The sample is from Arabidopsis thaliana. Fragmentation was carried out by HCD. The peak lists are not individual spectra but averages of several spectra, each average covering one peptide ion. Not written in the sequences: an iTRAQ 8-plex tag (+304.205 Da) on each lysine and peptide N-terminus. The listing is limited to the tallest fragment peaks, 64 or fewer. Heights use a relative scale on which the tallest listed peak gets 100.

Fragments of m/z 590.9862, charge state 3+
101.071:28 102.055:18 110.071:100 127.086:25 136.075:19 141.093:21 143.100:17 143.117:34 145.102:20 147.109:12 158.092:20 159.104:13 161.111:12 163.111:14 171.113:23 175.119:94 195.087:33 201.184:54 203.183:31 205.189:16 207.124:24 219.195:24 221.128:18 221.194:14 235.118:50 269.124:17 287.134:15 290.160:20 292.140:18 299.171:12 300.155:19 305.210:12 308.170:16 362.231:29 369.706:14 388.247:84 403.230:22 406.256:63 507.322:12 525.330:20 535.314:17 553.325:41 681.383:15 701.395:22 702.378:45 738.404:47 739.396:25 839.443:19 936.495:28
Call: TFQGPPHGIQ(+0.98)VER
Assignment confidence: 99%
Monoisotopic mass: 1769.9367 Da | Bond coverage: 9 of 12 | Protein match: Ribulose bisphosphate carboxylase large chain (rbcL, O03042) | Taxon: Arabidopsis thaliana
Fragment ions: Imm-Q (101.07); Imm-E (102.06); Imm-H (110.07); y1-17 (158.09); y1 (175.12); y2-17 (287.13); int. PHG (292.14); int. GIQ(+0.98) (300.16); whole tag (305.21); int. HGI (308.17); y3 (403.23); b1 (406.26); a2 (525.33); b2-18 (535.31); b2 (553.33); b3 (681.38); y6 (702.38); b4 (738.40); b4 isotope (739.40); y7 (839.44); y8 (936.50)